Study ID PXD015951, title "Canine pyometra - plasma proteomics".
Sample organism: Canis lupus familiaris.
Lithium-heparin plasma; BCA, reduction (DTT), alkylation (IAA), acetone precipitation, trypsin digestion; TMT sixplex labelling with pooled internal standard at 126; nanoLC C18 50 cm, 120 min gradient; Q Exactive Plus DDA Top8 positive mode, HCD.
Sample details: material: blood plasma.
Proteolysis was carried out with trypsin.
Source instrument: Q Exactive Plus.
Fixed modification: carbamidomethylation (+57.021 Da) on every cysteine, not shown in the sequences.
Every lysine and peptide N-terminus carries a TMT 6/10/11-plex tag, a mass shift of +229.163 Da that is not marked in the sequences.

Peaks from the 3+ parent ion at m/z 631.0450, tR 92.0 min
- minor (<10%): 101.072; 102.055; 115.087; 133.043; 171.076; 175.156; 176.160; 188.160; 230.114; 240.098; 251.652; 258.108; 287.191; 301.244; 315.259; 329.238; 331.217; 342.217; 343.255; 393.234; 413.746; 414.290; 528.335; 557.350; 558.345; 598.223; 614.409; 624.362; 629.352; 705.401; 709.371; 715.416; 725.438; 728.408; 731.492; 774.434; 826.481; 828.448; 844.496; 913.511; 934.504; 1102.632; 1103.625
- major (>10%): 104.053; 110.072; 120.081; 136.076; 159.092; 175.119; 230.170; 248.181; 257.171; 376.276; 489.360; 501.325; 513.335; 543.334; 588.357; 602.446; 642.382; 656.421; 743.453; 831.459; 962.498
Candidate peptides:
* IAELSTSTQEIIK: 99%
PTMs: only the fixed ones; Chemical formula: C78[13C]8H149N17[15N]2O27; Calculated mass: 1890.1079 Da; Intensity explained: 40%; Bonds covered: 10 of 12; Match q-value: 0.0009; From protein: Apolipoprotein B (APOB, A0A8I3S4D1); Neutral mass: 1890.113 Da; Order taken from the database: S7-Q9
What each peak is: 101.072 [imm. Q], 102.055 [imm. E], 230.170 [cleaved tag], 315.259 [a1], 343.255 [b1], 376.276 [y1], 414.290 [b2], 489.360 [y2], 543.334 [b3], 602.446 [y3], 656.421 [b4], 725.438 [b5-H2O], 731.492 [y4], 743.453 [b5], 826.481 [b6-H2O], 844.496 [b6], 913.511 [b7-H2O]
Likely interfering peptide: TLGLCGMVWEHK/3 at m/z 630.35, with 501.325 [b3], 513.335 [y2], 614.409 [b4], 642.382 [y3], 774.434 [b5], 831.459 [b6], 962.498 [b7]